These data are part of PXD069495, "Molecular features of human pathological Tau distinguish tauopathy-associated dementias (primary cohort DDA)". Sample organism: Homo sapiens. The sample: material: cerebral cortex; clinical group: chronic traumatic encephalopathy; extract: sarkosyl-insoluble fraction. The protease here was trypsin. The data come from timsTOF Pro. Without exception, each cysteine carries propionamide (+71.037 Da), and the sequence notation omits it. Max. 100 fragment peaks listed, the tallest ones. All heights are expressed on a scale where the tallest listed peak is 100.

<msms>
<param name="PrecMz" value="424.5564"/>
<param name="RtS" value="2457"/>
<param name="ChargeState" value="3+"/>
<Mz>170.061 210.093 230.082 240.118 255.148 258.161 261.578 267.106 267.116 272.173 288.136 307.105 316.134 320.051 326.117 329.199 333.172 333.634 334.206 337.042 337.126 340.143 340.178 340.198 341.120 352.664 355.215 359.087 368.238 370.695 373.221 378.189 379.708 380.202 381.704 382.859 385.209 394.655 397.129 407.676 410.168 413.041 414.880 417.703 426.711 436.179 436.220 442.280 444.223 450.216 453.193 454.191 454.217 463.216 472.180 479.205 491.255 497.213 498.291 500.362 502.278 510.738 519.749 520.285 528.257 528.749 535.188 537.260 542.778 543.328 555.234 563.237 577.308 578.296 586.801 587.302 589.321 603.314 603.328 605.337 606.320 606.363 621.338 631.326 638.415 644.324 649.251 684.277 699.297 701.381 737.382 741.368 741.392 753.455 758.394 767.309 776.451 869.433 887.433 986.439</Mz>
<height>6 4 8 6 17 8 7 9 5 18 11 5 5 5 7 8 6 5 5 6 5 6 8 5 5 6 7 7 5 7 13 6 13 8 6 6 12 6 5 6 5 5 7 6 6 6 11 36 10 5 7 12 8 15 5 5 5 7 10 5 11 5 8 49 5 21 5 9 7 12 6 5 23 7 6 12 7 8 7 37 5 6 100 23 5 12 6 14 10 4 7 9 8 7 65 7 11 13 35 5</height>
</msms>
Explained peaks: [(255.148, "y2-NH3"), (272.173, "y2"), (355.215, "y3-H2O"), (370.695, "y6-H2O^2"), (373.221, "y3"), (444.223, "y7^2"), (450.216, "b7^2"), (502.278, "y4-H2O"), (520.285, "y4"), (528.257, "y8-H2O^2"), (528.749, "y8-NH3^2"), (537.260, "y8^2"), (586.801, "y9^2"), (603.328, "y5-H2O"), (621.338, "y5"), (741.368, "y6-NH3"), (758.394, "y6"), (869.433, "y7-H2O"), (887.433, "y7")]
Peptide: VVWEHTFTPR
Match probability: 99%
Precursor mass error: +1.2 ppm | Explained intensity: 38% | Protein match: Nck-associated protein 1 (NCKAP1, Q9Y2A7) | Residues: 696-705 | Organism: Homo sapiens | Precursor neutral mass: 1270.647 Da | Termini: one end was not made by the enzyme